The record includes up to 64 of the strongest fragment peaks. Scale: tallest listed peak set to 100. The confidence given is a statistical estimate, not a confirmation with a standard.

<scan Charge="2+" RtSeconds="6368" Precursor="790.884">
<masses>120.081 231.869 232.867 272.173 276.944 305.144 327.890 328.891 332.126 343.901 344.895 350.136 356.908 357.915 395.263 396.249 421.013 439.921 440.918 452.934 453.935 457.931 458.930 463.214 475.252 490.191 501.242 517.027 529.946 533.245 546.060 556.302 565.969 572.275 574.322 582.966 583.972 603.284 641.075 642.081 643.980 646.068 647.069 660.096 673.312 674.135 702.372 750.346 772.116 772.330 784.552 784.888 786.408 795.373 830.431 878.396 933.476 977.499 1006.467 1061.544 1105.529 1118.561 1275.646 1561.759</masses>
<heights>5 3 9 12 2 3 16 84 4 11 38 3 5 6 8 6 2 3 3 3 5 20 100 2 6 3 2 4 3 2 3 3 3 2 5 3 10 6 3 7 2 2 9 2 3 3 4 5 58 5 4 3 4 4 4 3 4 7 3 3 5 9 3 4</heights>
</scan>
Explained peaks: 120.081 is imm. F, 272.173 is y2, 332.126 is b3-H2O, 350.136 is b3, 463.214 is b4, 501.242 is y5, 572.275 is y6, 786.408 is y8, 795.373 is b7, 933.476 is y9, 1061.544 is y10, 1118.561 is y11
Putative peptide: DSFIGQFITAGGDPR
Confidence: probable, 90%
Other contenders: nothing close
Elemental formula: C70H105N19O23 | Theoretical neutral mass: 1579.7631 Da | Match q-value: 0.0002 | Measured neutral mass: 1579.753 Da

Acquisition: The sample: organism: Physcomitrella patens. The proteins had been digested by trypsin. The mass spectrometer used for acquisition was TripleTOF 5600.